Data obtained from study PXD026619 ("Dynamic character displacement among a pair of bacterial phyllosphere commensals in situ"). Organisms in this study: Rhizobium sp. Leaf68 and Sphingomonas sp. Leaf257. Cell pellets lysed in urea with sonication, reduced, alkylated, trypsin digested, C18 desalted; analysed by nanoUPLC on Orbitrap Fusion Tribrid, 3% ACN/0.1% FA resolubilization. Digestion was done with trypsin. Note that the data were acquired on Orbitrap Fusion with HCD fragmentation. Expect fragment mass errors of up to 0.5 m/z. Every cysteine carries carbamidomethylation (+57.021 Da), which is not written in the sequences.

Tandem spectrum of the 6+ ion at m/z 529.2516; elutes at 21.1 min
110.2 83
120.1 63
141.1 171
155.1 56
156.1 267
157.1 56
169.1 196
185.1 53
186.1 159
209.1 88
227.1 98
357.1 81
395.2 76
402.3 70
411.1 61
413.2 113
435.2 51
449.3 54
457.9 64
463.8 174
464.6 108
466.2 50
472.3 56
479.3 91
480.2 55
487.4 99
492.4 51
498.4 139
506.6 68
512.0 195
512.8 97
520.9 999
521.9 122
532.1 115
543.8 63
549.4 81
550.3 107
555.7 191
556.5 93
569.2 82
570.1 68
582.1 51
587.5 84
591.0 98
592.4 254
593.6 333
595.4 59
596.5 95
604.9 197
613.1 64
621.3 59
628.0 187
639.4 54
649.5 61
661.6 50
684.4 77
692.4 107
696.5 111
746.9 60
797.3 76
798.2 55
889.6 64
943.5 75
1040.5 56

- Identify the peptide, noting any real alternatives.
  ANPGSDSRPTAGNPALATTHAPEHQAAHGEAH
How sure: almost certain

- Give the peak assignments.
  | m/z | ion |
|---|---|
| 110.2 | H immonium |
| 156.1 | y1 |
| 169.1 | b2-NH3 |
| 186.1 | b2 |
| 209.1 | y2-H2O |
| 227.1 | y2 |
| 395.2 | y4-H2O |
| 413.2 | y4 |
| 479.3 | y9^2 |
| 492.4 | b10^2 |
| 543.8 | y10^2 |
| 550.3 | y5 |
| 555.7 | y16^3 |
| 556.5 | b12^2 |
| 592.4 | y11^2 |
| 593.6 | y17^3 |
| 621.3 | y6 |
| 628.0 | y12^2 |
| 692.4 | y7 |
| 696.5 | y13^2 |
| 746.9 | y14^2 |
| 797.3 | y15^2 |
| 889.6 | y17^2 |

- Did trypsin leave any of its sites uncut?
  No.

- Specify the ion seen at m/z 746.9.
  Identity of m/z 746.9: y14^2 - the last 14 residues (THAPEHQAAHGEAH), charge 2+.

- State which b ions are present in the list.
  b2, b10 and b12.